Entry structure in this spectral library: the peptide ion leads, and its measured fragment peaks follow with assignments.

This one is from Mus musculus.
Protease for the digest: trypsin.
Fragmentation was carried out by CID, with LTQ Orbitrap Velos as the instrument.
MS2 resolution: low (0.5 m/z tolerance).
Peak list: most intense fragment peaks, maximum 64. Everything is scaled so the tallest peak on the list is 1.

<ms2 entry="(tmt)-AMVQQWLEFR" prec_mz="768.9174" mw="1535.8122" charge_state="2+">
<mz_array>230.16 273.18 301.20 305.19 322.24 329.13 376.25 432.17 451.21 487.36 513.31 531.32 564.26 626.38 659.34 676.36 686.22 722.62 740.57 744.72 745.76 747.78 750.41 755.07 759.69 760.58 787.44 788.44 790.19 791.17 868.05 878.28 900.29 923.35 926.83 964.34 965.08 973.49 997.51 1006.47 1007.59 1040.28 1040.90 1058.54 1073.45 1086.54 1105.58 1106.61 1107.56 1108.55 1109.59 1208.63 1215.52 1216.51 1217.57 1236.56 1237.61 1307.55 1362.70 1378.64 1379.68 1380.62 1381.64 1382.65</mz_array>
<intensity_array>0.08 0.08 0.18 0.07 0.43 0.08 0.09 0.26 0.07 0.08 0.18 0.24 0.07 0.07 0.28 0.10 0.09 0.06 0.10 0.06 0.12 0.09 0.13 0.09 0.15 0.17 0.44 0.06 0.23 0.06 0.07 0.12 0.06 0.06 0.35 0.29 0.14 0.31 0.14 0.32 0.07 0.31 0.22 0.09 0.10 0.30 0.36 0.06 0.06 0.10 0.24 0.08 1.00 0.18 0.07 0.37 0.09 0.18 0.14 0.17 0.35 0.24 0.35 0.30</intensity_array>
<annotation>"" "a1" "b1" "y2-NH3" "y2" "" "" "b2" "y3" "" "b3-H2O" "b3" "y4" "" "b4" "" "" "" "" "" "" "" "y5" "" "precursor-H2O(2+)" "" "b5" "b5 isotope" "" "" "" "y6" "" "" "" "" "" "b6" "" "y7" "y7 isotope" "" "" "a7" "" "b7" "y8" "y8 isotope" "" "" "" "" "b8" "b8 isotope" "" "y9" "y9 isotope" "" "b9" "" "" "" "" ""</annotation>
</ms2>
Confidence: 99%